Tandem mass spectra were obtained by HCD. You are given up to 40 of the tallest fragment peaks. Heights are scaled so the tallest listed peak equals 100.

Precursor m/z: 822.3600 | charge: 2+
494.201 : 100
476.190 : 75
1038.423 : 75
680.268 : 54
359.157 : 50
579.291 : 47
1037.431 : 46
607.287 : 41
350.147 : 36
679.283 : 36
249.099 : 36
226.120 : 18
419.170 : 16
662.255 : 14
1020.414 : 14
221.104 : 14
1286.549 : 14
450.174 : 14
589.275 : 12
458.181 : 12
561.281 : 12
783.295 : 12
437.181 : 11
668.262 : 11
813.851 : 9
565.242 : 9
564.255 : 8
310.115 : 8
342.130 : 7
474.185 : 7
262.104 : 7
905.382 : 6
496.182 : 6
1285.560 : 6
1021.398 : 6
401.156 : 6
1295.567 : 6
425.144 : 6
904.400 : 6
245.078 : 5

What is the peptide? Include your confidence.
[Gln->pyro-Glu]-QHTSGLPSANGHDPQD
Estimated confidence: almost certain

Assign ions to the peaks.
221.104 a2+, 226.120 int(PQ), 245.078 y2-NH3+, 249.099 b2+, 262.104 y2+, 310.115 int(GHD), 342.130 y3-NH3+, 350.147 b3+, 359.157 y3+, 419.170 b4-H2O+, 437.181 b4+, 474.185 y4+, 476.190 b5-H2O+, 494.201 b5+, 564.255 int(PSANGH), 579.291 a6+, 589.275 b6-H2O+, 607.287 b6+, 668.262 y6+, 813.851 p-NH3++, 1020.414 y10-NH3+, 1037.431 y10+, 1285.560 b13+

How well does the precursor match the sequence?
The error is +5.0 ppm relative to the theoretical m/z of 822.3559.

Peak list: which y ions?
y2, y3, y4, y6 and y10.